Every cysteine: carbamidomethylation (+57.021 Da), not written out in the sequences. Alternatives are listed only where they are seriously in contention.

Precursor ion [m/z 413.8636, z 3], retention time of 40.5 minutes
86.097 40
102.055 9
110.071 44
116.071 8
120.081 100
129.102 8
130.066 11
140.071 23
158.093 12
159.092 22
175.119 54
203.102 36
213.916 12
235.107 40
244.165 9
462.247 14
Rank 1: TEFREDTWR
How sure: probable
Next best: nothing close
PTMs: none; Elemental formula: C54H78N16O18; Calculated mass: 1238.5680 Da; Error: +0.8 ppm; Explained intensity: 56%; Bonds covered: 2 of 8; Precursor neutral mass: 1238.569 Da; Order not shown by the fragments: T1-D6, T7-W8
Annotated peaks: 102.055 is imm E, 120.081 is imm F, 158.093 is y1-NH3+, 159.092 is imm W, 175.119 is y1+, 203.102 is a2+, 462.247 is y3+

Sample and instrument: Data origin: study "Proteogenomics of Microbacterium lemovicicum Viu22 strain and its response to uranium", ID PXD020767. In terms of species, the sample is from Microbacterium sp. LEw-1055. Proteolysis: trypsin. Note that the instrument was Q Exactive HF.